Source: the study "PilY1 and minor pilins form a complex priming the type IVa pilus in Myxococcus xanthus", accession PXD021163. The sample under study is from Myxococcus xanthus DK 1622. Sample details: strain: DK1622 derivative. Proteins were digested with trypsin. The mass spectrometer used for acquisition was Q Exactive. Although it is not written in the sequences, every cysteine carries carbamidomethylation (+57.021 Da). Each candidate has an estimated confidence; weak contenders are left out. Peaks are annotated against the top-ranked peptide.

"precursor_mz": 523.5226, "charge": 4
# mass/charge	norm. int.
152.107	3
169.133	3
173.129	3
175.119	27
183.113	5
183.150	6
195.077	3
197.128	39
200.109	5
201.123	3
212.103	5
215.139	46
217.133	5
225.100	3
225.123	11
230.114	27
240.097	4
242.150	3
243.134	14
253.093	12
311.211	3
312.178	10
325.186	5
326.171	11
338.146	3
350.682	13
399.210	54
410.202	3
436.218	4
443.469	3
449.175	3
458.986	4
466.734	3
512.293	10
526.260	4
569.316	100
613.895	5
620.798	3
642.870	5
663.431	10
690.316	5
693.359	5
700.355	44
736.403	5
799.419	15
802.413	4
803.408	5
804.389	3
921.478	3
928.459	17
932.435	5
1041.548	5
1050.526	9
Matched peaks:
- int. LS-CO, 173.129
- y1, 175.119
- int. LS-H2O, 183.113
- y3++, 200.109
- int. LS, 201.123
- int. TQ-H2O, 212.103
- a2, 215.139
- int. SH, 225.100
- b2-H2O, 225.123
- int. TQ, 230.114
- b2, 243.134
- y2, 312.178
- b3-H2O, 326.171
- int. AEH, 338.146
- y6++, 350.682
- y3, 399.210
- y4, 512.293
- y5, 569.316
- y6, 700.355
- y7, 799.419
- y8, 928.459
- y9, 1041.548
- b9, 1050.526
Proposed peptides: {"ELTQQAEHLLEVMGLSHR": "99%"}
Bond coverage: 10 of 17 | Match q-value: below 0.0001 | Observed mass: 2090.061 Da